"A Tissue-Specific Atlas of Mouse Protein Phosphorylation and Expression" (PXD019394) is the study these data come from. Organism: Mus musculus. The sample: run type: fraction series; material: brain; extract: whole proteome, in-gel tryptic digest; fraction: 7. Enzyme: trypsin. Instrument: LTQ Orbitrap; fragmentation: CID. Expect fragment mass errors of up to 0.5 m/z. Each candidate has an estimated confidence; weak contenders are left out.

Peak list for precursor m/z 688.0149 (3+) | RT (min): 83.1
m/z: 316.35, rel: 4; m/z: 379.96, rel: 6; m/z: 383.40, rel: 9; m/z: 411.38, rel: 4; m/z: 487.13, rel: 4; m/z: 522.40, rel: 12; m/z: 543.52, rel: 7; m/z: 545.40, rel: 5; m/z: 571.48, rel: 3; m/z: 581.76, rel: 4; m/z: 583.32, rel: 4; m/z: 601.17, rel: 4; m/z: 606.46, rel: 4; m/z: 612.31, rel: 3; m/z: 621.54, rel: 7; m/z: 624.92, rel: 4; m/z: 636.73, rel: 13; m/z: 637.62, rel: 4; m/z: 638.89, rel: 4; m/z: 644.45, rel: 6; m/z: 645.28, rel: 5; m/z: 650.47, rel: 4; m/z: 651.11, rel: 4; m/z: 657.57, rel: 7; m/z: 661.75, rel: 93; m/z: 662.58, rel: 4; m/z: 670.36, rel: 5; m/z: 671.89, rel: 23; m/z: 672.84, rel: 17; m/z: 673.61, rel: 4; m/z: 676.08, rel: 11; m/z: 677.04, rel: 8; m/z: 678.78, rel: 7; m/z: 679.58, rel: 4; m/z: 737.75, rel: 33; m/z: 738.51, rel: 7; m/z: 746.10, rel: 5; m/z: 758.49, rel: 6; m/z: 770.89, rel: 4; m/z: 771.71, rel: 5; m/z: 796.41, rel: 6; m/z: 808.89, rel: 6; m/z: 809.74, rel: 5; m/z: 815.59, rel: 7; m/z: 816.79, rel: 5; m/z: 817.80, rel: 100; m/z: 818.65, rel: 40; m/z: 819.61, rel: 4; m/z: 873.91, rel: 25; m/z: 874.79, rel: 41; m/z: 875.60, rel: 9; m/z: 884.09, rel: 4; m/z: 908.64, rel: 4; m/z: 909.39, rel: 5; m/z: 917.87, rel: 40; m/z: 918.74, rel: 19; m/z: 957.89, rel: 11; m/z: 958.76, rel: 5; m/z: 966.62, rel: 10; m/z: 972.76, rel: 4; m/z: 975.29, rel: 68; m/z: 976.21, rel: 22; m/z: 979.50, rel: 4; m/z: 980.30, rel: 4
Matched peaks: 316.35: b3, 411.38: b4-18, 522.40: y4, 543.52: y9^2+, 621.54: y5, 636.73: y10^2+, 671.89: y11^2+, 737.75: y12^2+, 758.49: y6, 817.80: y13^2+, 873.91: y14^2+ or y7, 917.87: y15^2+, 972.76: y8, 975.29: y16^2+
Ranked matches: {"LN[+0.9840]SLC[+57.0215]MAWLVDHVYAIR": "25%"}